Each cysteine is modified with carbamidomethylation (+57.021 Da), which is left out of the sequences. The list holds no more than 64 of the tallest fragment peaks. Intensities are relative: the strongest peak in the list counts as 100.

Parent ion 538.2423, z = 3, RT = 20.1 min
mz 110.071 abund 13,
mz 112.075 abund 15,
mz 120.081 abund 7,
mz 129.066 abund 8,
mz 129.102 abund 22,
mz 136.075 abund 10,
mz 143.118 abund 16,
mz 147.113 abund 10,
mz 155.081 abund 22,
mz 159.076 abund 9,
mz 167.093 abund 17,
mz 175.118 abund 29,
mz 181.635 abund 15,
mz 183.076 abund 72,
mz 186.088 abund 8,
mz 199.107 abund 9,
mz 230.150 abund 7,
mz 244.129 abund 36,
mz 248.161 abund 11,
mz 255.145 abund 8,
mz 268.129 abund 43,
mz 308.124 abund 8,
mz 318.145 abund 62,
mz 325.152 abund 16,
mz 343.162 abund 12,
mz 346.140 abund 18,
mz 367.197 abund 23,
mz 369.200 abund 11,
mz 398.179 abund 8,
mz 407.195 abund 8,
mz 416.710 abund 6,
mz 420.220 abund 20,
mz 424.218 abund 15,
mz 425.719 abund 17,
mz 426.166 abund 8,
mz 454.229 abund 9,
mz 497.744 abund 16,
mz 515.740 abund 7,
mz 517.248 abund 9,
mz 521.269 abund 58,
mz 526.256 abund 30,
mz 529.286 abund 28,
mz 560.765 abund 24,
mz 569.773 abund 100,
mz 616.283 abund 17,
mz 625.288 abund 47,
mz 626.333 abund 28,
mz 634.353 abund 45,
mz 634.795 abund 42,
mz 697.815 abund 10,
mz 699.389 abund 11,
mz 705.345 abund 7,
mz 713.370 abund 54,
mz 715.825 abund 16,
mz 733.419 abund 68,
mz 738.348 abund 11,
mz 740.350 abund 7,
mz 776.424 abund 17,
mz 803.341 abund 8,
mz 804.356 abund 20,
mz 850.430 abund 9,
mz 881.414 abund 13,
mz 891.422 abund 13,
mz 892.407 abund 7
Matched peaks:
- y1, 175.12
- y3, 369.20
- y6, 626.33
- y7, 713.37
- y8, 850.43
- y8++, 425.72
- y9++, 454.23
- y10++, 497.74
- y11++, 526.26
- y12++, 569.77
- y14++, 715.83
- b2, 183.08
- b3, 346.14
- y8-H2O++, 416.71
- y11-H2O++, 517.25
- y12-H2O++, 560.77
- y13-H2O++, 625.29
- a2, 155.08
- a3, 318.15
- imm. H, 110.07
- imm. Y, 136.08
Rank 1: (+27.99)-GPYESGSGHSSGLGHR (75%)

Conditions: The sample was sourced from Mus musculus. The sample: material: keratinocytes; genotype: Cre-inducible TurboID-MAP3K1 transgenic. The digest was prepared with trypsin. Instrument and fragmentation method: Orbitrap Eclipse, HCD.